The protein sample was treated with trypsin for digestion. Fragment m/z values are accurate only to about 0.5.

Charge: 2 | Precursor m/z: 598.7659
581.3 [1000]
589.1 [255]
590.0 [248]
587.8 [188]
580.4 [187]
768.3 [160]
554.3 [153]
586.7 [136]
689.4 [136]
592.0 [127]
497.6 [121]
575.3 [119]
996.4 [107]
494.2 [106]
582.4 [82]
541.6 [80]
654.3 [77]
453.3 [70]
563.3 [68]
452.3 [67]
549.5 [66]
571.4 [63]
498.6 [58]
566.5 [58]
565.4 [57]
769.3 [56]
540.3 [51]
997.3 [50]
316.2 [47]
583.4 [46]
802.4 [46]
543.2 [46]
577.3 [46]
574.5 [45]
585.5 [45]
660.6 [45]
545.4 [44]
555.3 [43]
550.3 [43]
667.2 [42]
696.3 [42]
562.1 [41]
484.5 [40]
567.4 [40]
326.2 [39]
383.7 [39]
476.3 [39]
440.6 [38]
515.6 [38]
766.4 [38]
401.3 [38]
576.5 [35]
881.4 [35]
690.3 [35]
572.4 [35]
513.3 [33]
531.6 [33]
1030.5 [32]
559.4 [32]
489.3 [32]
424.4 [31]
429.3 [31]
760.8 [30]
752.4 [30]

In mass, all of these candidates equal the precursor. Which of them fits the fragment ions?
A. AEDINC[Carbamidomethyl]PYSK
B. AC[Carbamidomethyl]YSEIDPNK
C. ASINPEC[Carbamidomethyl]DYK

It's A: AEDINC[Carbamidomethyl]PYSK.

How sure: 99%
Labelled peaks:
* 494.2 = y4+
* 654.3 = y5+ +C[Carbamidomethyl]
* 768.3 = y6+ +N
* 881.4 = y7+ +I
* 996.4 = y8+ +D
* 316.2 = b3+ +AED
* 543.2 = b5+ +IN
* 476.3 = y4-H2O+
* 554.3 = y9-H2O++
* 769.3 = y6+ isotope
* 997.3 = y8+ isotope